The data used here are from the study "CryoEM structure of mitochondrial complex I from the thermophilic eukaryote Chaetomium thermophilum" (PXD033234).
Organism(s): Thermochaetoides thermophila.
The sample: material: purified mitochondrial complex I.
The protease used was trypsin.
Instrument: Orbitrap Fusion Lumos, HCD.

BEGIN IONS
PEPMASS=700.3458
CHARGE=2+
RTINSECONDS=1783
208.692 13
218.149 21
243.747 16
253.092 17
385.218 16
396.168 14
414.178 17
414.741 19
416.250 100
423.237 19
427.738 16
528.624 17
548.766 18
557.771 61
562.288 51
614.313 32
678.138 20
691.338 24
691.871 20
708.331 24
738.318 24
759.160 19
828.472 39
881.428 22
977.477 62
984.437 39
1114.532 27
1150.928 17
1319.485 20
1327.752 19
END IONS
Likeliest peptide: EFHDQVIDPTAK
Confidence: probable, 90%
Bond coverage: 4 of 11 | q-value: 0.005
Ions assigned:
  416.250 y4
  562.288 y10 2+
  984.437 b8
  691.338 parent-H2O 2+
  738.318 b6-H2O
  218.149 y2
  414.178 b3
  396.168 b3-H2O
Probably co-isolated: TAIHSIEEEVGSK/2 at m/z 700.36, with b4 423.237, b8 881.428, y9 977.477, y10 1114.532